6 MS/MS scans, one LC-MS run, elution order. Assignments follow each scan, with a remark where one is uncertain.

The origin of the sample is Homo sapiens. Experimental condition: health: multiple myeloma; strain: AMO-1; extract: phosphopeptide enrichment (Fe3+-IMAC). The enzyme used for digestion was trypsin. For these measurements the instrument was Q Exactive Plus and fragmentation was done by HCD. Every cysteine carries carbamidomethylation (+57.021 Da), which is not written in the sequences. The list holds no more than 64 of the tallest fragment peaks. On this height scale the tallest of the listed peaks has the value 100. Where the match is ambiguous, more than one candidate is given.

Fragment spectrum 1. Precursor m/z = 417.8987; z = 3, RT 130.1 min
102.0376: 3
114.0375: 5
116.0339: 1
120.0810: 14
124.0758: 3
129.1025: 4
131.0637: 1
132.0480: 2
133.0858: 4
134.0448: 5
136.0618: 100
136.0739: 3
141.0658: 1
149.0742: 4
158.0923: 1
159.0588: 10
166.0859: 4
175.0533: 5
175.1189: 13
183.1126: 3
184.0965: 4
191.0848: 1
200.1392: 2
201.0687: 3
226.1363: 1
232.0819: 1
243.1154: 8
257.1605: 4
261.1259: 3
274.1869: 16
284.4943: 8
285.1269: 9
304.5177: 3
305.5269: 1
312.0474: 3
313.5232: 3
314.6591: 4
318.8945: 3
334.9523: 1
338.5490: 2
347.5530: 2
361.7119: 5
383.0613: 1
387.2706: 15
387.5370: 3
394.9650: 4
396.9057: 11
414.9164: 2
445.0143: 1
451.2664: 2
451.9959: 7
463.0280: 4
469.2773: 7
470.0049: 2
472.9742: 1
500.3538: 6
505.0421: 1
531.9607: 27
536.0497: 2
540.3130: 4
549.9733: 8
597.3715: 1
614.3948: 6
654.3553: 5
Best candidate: KAIS(ph)SANLLVR
Match probability: 0.60
Lower-ranked matches: KAISS(ph)ANLLVR (confidence 0.40)
Positional isomers that this scan does not fully resolve.
Protein's organism: Homo sapiens
Interpreted peaks (best match):
102.0376: 3 ?
114.0375: 5 ?
116.0339: 1 ?
120.0810: 14 ?
124.0758: 3 ?
129.1025: 4 ?
131.0637: 1 ?
132.0480: 2 ?
133.0858: 4 ?
134.0448: 5 ?
136.0618: 100 ?
136.0739: 3 ?
141.0658: 1 ?
149.0742: 4 ?
158.0923: 1 y_1-17
159.0588: 10 ?
166.0859: 4 ?
175.0533: 5 ?
175.1189: 13 y_1
183.1126: 3 b_2-17
184.0965: 4 ?
191.0848: 1 ?
200.1392: 2 b_2
201.0687: 3 ?
226.1363: 1 ?
232.0819: 1 ?
243.1154: 8 ?
257.1605: 4 y_2-17
261.1259: 3 ?
274.1869: 16 y_2
284.4943: 8 ?
285.1269: 9 ?
304.5177: 3 ?
305.5269: 1 ?
312.0474: 3 ?
313.5232: 3 ?
314.6591: 4 ?
318.8945: 3 ?
334.9523: 1 ?
338.5490: 2 ?
347.5530: 2 ?
361.7119: 5 ?
383.0613: 1 ?
387.2706: 15 y_3
387.5370: 3 ?
394.9650: 4 ?
396.9057: 11 ?
414.9164: 2 ?
445.0143: 1 ?
451.2664: 2 ?
451.9959: 7 ?
463.0280: 4 ?
469.2773: 7 b_5-98
470.0049: 2 ?
472.9742: 1 ?
500.3538: 6 y_4
505.0421: 1 ?
531.9607: 27 ?
536.0497: 2 ?
540.3130: 4 b_6-98
549.9733: 8 ?
597.3715: 1 y_5-17
614.3948: 6 y_5
654.3553: 5 b_7-98

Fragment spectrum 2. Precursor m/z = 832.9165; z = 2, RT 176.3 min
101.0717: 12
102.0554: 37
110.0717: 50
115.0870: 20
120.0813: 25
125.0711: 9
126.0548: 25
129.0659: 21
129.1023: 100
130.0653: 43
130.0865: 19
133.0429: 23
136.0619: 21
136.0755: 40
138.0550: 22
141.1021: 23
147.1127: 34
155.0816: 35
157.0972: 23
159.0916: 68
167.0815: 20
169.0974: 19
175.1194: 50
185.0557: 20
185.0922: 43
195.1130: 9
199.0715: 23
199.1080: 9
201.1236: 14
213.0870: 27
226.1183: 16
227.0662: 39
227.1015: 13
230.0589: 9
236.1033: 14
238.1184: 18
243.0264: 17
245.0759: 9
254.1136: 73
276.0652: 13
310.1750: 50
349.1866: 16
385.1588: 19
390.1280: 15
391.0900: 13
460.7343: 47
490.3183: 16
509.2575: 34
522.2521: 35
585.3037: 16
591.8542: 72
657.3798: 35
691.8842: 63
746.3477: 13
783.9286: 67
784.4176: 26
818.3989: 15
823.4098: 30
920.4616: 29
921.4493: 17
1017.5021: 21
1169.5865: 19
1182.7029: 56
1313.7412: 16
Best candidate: SPS(ph)MPCSVIRPILK
Match probability: 0.85
Lower-ranked matches: none
Theoretical neutral mass: 1663.8191 Da; Explained intensity: 35%; Backbone bonds with an ion: 4 of 13; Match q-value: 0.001; Protein's organism: Homo sapiens; Order not fixed by the main ion series: S1-P2, P5-L13
Interpreted peaks:
101.0717: 12 ?
102.0554: 37 ?
110.0717: 50 ?
115.0870: 20 ?
120.0813: 25 ?
125.0711: 9 ?
126.0548: 25 ?
129.0659: 21 ?
129.1023: 100 y_1-18
130.0653: 43 ?
130.0865: 19 y_1-17
133.0429: 23 Imm-C(cam)
136.0619: 21 ?
136.0755: 40 ?
138.0550: 22 ?
141.1021: 23 ?
147.1127: 34 y_1
155.0816: 35 ?
157.0972: 23 a_2
159.0916: 68 ?
167.0815: 20 b_2-18
169.0974: 19 ?
175.1194: 50 ?
185.0557: 20 ?
185.0922: 43 b_2
195.1130: 9 ?
199.0715: 23 ?
199.1080: 9 ?
201.1236: 14 ?
213.0870: 27 ?
226.1183: 16 ?
227.0662: 39 ?
227.1015: 13 ?
230.0589: 9 ?
236.1033: 14 ?
238.1184: 18 ?
243.0264: 17 ?
245.0759: 9 ?
254.1136: 73 b_3-98
276.0652: 13 ?
310.1750: 50 ?
349.1866: 16 ?
385.1588: 19 ?
390.1280: 15 ?
391.0900: 13 ?
460.7343: 47 ?
490.3183: 16 ?
509.2575: 34 ?
522.2521: 35 ?
585.3037: 16 ?
591.8542: 72 y_10^2+
657.3798: 35 y_11^2+
691.8842: 63 y_12-98^2+
746.3477: 13 ?
783.9286: 67 prec-98^2+
784.4176: 26 ?
818.3989: 15 ?
823.4098: 30 ?
920.4616: 29 ?
921.4493: 17 ?
1017.5021: 21 ?
1169.5865: 19 ?
1182.7029: 56 y_10
1313.7412: 16 y_11

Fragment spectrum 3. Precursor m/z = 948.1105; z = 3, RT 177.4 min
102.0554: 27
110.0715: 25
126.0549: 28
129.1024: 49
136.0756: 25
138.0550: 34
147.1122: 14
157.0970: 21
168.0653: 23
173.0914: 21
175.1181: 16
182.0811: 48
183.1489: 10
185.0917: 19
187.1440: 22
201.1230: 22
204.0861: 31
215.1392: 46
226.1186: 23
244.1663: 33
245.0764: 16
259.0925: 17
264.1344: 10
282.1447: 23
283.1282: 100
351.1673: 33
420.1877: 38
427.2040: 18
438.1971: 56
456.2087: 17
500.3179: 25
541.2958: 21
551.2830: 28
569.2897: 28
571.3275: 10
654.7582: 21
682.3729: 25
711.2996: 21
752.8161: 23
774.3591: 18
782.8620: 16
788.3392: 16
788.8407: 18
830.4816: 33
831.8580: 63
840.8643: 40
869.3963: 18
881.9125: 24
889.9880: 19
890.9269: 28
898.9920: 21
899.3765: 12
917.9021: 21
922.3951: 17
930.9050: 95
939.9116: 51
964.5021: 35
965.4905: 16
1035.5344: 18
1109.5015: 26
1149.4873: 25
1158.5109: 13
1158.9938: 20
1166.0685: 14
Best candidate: RSNS(ph)SGNLHM(ox)AGLTASPTPPSSSIITY
Match probability: 0.30
Lower-ranked matches: RS(ph)NSSGNLHM(ox)AGLTASPTPPSSSIITY (confidence 0.30); RSNSS(ph)GNLHM(ox)AGLTASPTPPSSSIITY (confidence 0.15); RSNSSGNLHM(ox)AGLTAS(ph)PTPPSSSIITY (confidence 0.15)
Positional isomers that this scan does not fully resolve.
Protein's organism: Homo sapiens
Interpreted peaks (best match):
102.0554: 27 ?
110.0715: 25 Imm-H
126.0549: 28 ?
129.1024: 49 ?
136.0756: 25 Imm-Y
138.0550: 34 ?
147.1122: 14 ?
157.0970: 21 ?
168.0653: 23 ?
173.0914: 21 ?
175.1181: 16 ?
182.0811: 48 y_1
183.1489: 10 ?
185.0917: 19 ?
187.1440: 22 ?
201.1230: 22 ?
204.0861: 31 ?
215.1392: 46 ?
226.1186: 23 ?
244.1663: 33 ?
245.0764: 16 ?
259.0925: 17 ?
264.1344: 10 int(PPS-18)
282.1447: 23 int(PPS)
283.1282: 100 y_2
351.1673: 33 ?
420.1877: 38 ?
427.2040: 18 b_4-98
438.1971: 56 ?
456.2087: 17 int(PPSSS)
500.3179: 25 ?
541.2958: 21 ?
551.2830: 28 ?
569.2897: 28 int(PPSSSI)
571.3275: 10 ?
654.7582: 21 b_12^2+
682.3729: 25 ?
711.2996: 21 b_13^2+
752.8161: 23 b_14-18^2+
774.3591: 18 ?
782.8620: 16 ?
788.3392: 16 b_15-18^2+
788.8407: 18 b_15-17^2+
830.4816: 33 ?
831.8580: 63 b_16-18^2+
840.8643: 40 b_16^2+
869.3963: 18 ?
881.9125: 24 ?
889.9880: 19 ?
890.9269: 28 b_18-98^2+
898.9920: 21 ?
899.3765: 12 ?
917.9021: 21 ?
922.3951: 17 ?
930.9050: 95 b_18-18^2+
939.9116: 51 b_18^2+
964.5021: 35 y_9
965.4905: 16 ?
1035.5344: 18 ?
1109.5015: 26 ?
1149.4873: 25 ?
1158.5109: 13 b_23-18^2+
1158.9938: 20 b_23-17^2+
1166.0685: 14 ?

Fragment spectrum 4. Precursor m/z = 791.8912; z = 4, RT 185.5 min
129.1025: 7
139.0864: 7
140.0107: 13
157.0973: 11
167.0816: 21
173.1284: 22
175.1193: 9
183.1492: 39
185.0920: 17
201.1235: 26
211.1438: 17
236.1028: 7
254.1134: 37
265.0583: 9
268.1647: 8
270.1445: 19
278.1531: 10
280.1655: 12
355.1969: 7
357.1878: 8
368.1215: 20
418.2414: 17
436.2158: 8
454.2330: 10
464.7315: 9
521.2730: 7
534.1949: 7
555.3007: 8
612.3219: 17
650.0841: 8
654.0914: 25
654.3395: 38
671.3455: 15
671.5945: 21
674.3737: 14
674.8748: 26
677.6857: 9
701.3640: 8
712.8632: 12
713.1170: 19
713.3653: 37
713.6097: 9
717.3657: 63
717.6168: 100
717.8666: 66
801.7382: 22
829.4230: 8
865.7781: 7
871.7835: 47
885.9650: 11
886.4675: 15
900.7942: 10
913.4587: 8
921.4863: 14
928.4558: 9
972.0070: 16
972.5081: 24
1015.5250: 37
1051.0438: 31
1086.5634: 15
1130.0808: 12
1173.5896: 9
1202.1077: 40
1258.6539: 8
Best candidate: SLS(ph)PSPLGSSAASTALERPSFLSQTGHGVSR
Match probability: 0.95
Lower-ranked matches: none
Theoretical neutral mass: 3163.5299 Da; Explained intensity: 56%; Backbone bonds with an ion: 22 of 30; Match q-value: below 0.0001; Protein's organism: Homo sapiens; Order not fixed by the main ion series: S1-L2, E17-F21, S23-Q24, G28-S30
Interpreted peaks:
129.1025: 7 int(GV-28)
139.0864: 7 ?
140.0107: 13 ?
157.0973: 11 int(GV)
167.0816: 21 int(PS-18)
173.1284: 22 a_2
175.1193: 9 y_1
183.1492: 39 int(PL-28)
185.0920: 17 int(PS)
201.1235: 26 b_2
211.1438: 17 int(PL)
236.1028: 7 ?
254.1134: 37 ?
265.0583: 9 int(S(ph)P)
268.1647: 8 int(PLG)
270.1445: 19 b_3-98
278.1531: 10 y_5^2+
280.1655: 12 ?
355.1969: 7 int(SPLG)
357.1878: 8 y_7^2+
368.1215: 20 b_3
418.2414: 17 y_4
436.2158: 8 ?
454.2330: 10 b_5-98
464.7315: 9 y_9^2+
521.2730: 7 y_10^2+
534.1949: 7 b_5-18
555.3007: 8 y_5
612.3219: 17 y_6
650.0841: 8 ?
654.0914: 25 ?
654.3395: 38 ?
671.3455: 15 ?
671.5945: 21 ?
674.3737: 14 ?
674.8748: 26 ?
677.6857: 9 ?
701.3640: 8 ?
712.8632: 12 ?
713.1170: 19 ?
713.3653: 37 y_7
713.6097: 9 ?
717.3657: 63 ?
717.6168: 100 ?
717.8666: 66 ?
801.7382: 22 y_24^3+
829.4230: 8 y_15^2+
865.7781: 7 ?
871.7835: 47 y_26^3+
885.9650: 11 y_16^2+
886.4675: 15 y_16^2+ iso1
900.7942: 10 y_27^3+
913.4587: 8 ?
921.4863: 14 y_17^2+
928.4558: 9 y_9
972.0070: 16 y_18^2+
972.5081: 24 y_18^2+ iso1
1015.5250: 37 y_19^2+
1051.0438: 31 y_20^2+
1086.5634: 15 y_21^2+
1130.0808: 12 y_22^2+
1173.5896: 9 y_23^2+
1202.1077: 40 y_24^2+
1258.6539: 8 y_25^2+

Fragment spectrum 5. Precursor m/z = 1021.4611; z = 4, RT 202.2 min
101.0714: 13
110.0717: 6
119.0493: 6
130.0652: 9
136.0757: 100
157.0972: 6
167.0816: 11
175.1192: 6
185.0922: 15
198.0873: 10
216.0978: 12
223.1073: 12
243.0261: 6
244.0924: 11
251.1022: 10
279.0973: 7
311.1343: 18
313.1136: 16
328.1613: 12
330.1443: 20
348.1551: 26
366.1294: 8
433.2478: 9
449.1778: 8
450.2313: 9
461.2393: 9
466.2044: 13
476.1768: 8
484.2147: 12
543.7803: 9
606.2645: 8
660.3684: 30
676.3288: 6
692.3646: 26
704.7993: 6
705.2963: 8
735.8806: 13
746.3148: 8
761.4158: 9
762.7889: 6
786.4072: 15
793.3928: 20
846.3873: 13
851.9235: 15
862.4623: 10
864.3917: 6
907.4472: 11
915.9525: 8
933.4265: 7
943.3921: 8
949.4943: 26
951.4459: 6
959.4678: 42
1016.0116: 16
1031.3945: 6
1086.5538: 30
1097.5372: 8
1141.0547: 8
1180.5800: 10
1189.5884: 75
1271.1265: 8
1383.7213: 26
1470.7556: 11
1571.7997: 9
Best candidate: QAQSS(ph)PPWSYDQSYPSYLSQMTSPSIHSTTPLSSTR
Match probability: 0.80
Lower-ranked matches: QAQS(ph)SPPWSYDQSYPSYLSQMTSPSIHSTTPLSSTR (confidence 0.15)
Positional isomers that this scan does not fully resolve.
Protein's organism: Homo sapiens
Interpreted peaks (best match):
101.0714: 13 a_1
110.0717: 6 Imm-H
119.0493: 6 ?
130.0652: 9 ?
136.0757: 100 Imm-Y
157.0972: 6 int(PS-28)
167.0816: 11 int(PS-18)
175.1192: 6 y_1
185.0922: 15 int(PS)
198.0873: 10 int(QS-18)
216.0978: 12 int(QS)
223.1073: 12 int(SY-28)
243.0261: 6 ?
244.0924: 11 int(DQ)
251.1022: 10 int(SY)
279.0973: 7 int(YD)
311.1343: 18 b_3-17
313.1136: 16 ?
328.1613: 12 b_3
330.1443: 20 int(SYP-18)
348.1551: 26 int(SYP)
366.1294: 8 int(SYD)
433.2478: 9 ?
449.1778: 8 ?
450.2313: 9 y_4
461.2393: 9 int(PSYL)
466.2044: 13 ?
476.1768: 8 ?
484.2147: 12 b_5-98
543.7803: 9 y_10^2+
606.2645: 8 ?
660.3684: 30 y_6
676.3288: 6 int(PSYLSQ)
692.3646: 26 y_13^2+
704.7993: 6 ?
705.2963: 8 ?
735.8806: 13 y_14^2+
746.3148: 8 int(PPWSYD)
761.4158: 9 y_7
762.7889: 6 ?
786.4072: 15 y_15^2+
793.3928: 20 y_22^3+
846.3873: 13 ?
851.9235: 15 y_16^2+
862.4623: 10 y_8
864.3917: 6 b_8-98
907.4472: 11 y_17-17^2+
915.9525: 8 y_17^2+
933.4265: 7 ?
943.3921: 8 ?
949.4943: 26 y_9
951.4459: 6 ?
959.4678: 42 y_18^2+
1016.0116: 16 y_19^2+
1031.3945: 6 b_9-18
1086.5538: 30 y_10
1097.5372: 8 y_20^2+
1141.0547: 8 y_21^2+
1180.5800: 10 y_22-18^2+
1189.5884: 75 y_22^2+
1271.1265: 8 y_23^2+
1383.7213: 26 y_13
1470.7556: 11 y_14
1571.7997: 9 y_15

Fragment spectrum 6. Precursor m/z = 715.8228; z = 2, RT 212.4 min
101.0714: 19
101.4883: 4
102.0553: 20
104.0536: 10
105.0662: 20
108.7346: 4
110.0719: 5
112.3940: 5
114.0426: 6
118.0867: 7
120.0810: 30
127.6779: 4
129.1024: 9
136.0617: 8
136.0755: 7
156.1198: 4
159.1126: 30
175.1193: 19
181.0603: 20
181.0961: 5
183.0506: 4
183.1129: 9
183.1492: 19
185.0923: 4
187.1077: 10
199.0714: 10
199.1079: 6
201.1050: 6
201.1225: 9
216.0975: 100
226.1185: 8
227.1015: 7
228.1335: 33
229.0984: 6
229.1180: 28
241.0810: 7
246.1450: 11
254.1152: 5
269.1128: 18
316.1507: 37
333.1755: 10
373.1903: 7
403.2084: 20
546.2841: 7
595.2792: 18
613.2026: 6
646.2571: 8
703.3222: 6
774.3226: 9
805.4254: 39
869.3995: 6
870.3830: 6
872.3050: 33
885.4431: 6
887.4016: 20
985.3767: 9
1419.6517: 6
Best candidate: SPS(ph)FNMQLISQV
Match probability: 0.80
Lower-ranked matches: S(ph)PSFNMQLISQV (confidence 0.20)
Positional isomers that this scan does not fully resolve.
Protein's organism: Homo sapiens
Interpreted peaks (best match):
101.0714: 19 Imm-Q
101.4883: 4 ?
102.0553: 20 ?
104.0536: 10 Imm-M
105.0662: 20 ?
108.7346: 4 ?
110.0719: 5 ?
112.3940: 5 ?
114.0426: 6 ?
118.0867: 7 y_1
120.0810: 30 Imm-F
127.6779: 4 ?
129.1024: 9 ?
136.0617: 8 ?
136.0755: 7 ?
156.1198: 4 ?
159.1126: 30 ?
175.1193: 19 ?
181.0603: 20 ?
181.0961: 5 ?
183.0506: 4 ?
183.1129: 9 ?
183.1492: 19 ?
185.0923: 4 b_2
187.1077: 10 ?
199.0714: 10 ?
199.1079: 6 ?
201.1050: 6 ?
201.1225: 9 ?
216.0975: 100 ?
226.1185: 8 ?
227.1015: 7 ?
228.1335: 33 y_2-18
229.0984: 6 ?
229.1180: 28 y_2-17
241.0810: 7 ?
246.1450: 11 y_2
254.1152: 5 b_3-98
269.1128: 18 ?
316.1507: 37 y_3-17
333.1755: 10 y_3
373.1903: 7 int(MQL)
403.2084: 20 ?
546.2841: 7 ?
595.2792: 18 ?
613.2026: 6 b_5
646.2571: 8 b_6-98
703.3222: 6 ?
774.3226: 9 b_7-98
805.4254: 39 ?
869.3995: 6 ?
870.3830: 6 ?
872.3050: 33 b_7
885.4431: 6 ?
887.4016: 20 b_8-98
985.3767: 9 b_8
1419.6517: 6 ?